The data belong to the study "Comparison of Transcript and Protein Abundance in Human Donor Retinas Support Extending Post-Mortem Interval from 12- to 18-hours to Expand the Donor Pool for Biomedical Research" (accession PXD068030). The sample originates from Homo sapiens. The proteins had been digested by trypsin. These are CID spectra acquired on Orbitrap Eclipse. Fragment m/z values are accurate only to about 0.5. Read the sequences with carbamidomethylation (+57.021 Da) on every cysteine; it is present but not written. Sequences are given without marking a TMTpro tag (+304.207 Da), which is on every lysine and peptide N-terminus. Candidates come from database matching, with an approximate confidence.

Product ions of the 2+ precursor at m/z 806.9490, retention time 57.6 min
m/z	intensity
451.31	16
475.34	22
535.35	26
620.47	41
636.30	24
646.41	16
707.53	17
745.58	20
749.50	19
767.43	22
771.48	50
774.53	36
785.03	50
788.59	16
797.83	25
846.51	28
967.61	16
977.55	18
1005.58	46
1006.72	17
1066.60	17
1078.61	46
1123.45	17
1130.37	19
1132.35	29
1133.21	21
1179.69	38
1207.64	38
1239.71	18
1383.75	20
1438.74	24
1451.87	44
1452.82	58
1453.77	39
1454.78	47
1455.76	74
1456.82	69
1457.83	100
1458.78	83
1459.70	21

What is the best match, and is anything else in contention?
TETMTVSSLAIR
Assignment confidence: 99%

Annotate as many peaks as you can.
y10 (1078.61), y11 (1207.64), y8 (846.51), b2 (535.35), precursor-H2O(2+) (797.83), b3 (636.30), b11 (1438.74), b4 (767.43), y7 (745.58), b4-H2O (749.50), y9 (977.55), y6 (646.41), b6 (967.61)

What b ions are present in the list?
b2, b3, b4, b6 and b11.